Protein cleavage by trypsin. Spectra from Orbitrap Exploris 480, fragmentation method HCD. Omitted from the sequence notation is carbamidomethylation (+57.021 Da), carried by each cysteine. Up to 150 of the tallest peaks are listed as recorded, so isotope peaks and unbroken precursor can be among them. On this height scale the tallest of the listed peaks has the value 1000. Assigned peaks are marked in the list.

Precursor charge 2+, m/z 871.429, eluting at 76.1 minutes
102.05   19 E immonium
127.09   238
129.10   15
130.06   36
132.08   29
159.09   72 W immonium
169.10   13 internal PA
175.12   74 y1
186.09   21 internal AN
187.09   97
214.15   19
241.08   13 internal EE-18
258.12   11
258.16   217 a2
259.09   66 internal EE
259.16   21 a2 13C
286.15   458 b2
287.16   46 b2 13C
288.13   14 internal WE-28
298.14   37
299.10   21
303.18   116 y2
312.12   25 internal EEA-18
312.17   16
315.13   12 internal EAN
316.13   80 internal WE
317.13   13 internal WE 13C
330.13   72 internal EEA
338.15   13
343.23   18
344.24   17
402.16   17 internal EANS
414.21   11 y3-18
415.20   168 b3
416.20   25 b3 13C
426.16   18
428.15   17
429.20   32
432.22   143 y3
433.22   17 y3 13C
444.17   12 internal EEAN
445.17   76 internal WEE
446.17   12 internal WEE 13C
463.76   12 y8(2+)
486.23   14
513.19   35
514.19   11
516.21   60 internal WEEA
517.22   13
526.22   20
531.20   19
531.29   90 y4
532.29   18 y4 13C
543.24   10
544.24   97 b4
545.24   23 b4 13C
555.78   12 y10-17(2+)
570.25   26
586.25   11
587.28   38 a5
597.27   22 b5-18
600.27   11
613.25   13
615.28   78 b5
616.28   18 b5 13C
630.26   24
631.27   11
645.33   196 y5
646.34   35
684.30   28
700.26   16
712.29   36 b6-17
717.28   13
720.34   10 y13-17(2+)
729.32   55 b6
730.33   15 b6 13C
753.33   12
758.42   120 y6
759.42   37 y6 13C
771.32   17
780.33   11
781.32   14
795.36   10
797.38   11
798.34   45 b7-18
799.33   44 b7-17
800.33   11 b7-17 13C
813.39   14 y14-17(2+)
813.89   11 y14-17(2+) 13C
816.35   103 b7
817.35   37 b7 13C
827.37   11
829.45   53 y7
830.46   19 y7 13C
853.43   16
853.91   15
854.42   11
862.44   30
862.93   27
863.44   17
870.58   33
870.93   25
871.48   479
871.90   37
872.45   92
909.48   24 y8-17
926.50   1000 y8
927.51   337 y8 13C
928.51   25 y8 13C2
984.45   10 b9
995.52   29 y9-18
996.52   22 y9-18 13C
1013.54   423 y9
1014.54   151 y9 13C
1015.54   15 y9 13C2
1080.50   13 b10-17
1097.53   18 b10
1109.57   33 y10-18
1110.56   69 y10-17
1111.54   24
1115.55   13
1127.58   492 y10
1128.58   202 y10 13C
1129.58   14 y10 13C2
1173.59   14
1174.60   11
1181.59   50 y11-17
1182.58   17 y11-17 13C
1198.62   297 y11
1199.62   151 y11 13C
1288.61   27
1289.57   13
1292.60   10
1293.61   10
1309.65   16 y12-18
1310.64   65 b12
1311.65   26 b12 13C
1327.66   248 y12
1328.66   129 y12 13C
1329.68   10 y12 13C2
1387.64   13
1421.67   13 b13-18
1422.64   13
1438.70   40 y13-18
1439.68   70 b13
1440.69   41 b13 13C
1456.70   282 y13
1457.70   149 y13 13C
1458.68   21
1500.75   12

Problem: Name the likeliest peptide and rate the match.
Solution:
1) VWEEANSPALNVEQR	0.99

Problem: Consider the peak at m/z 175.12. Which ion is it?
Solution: m/z 175.12: y1, the last residue (R), charge 1+.